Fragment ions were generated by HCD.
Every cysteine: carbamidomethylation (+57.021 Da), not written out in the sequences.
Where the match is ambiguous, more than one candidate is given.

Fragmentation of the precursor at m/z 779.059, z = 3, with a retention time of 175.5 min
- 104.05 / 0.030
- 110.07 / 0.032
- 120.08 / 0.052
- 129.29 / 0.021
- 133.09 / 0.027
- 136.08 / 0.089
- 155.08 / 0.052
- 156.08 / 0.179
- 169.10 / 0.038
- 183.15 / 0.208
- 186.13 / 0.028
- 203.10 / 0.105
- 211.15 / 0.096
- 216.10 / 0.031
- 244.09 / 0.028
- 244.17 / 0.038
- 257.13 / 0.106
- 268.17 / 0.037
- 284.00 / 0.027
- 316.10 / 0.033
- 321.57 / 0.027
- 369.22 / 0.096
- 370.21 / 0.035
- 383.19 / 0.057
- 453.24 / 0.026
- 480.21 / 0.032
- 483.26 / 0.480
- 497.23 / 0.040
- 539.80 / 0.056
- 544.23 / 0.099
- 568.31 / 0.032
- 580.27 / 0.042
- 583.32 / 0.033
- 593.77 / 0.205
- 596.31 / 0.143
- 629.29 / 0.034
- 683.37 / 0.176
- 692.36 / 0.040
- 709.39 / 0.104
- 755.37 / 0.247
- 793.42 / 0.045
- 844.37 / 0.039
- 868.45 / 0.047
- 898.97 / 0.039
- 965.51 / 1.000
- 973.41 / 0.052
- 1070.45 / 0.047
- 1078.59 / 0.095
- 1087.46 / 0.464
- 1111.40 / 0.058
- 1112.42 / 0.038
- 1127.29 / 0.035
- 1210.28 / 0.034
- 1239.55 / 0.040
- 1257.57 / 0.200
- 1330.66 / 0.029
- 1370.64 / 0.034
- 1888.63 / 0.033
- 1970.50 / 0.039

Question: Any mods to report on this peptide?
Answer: None.

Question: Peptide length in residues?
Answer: The peptide is 23 residues long.

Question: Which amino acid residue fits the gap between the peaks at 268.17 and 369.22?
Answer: Gap of 101.05 observed, consistent with residue mass 101.05 for threonine (T).

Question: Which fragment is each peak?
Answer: 156.08: y1 | 257.13: y2 | 370.21: y3 | 583.32: y5 | 755.37: y7 | 868.45: y8 | 965.51: y9 | 483.26: y9^2+ | 1078.59: y10 | 539.80: y10^2+ | 155.08: b2 | 268.17: b3 | 369.22: b4 | 844.37: b9 | 973.41: b10 | 1087.46: b11 | 1257.57: b13 | 1370.64: b14 | 1070.45: b11-17 | 1239.55: b13-18 | 183.15: internal PL-28 | 211.15: internal PL | 216.10: internal EN-28 | 244.09: internal EN | 383.19: internal PLGD | 497.23: internal PLGDN | 596.31: internal PLGDNV | 110.07: Imm-H

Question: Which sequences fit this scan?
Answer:
#1 GPLTSGSDEENVALPLGDNVLTH: confident, 99%

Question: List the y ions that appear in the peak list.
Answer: y1, y2, y3, y5, y7, y8, y9 and y10.

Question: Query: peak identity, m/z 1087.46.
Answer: Peak m/z 1087.46 -> b11: the first 11 residues (GPLTSGSDEEN), charge 1+.

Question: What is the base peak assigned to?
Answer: m/z 965.51 corresponds to y9, i.e. the last 9 residues (PLGDNVLTH), charge 1+.

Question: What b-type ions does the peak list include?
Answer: b2, b3, b4, b9, b10, b11, b13 and b14.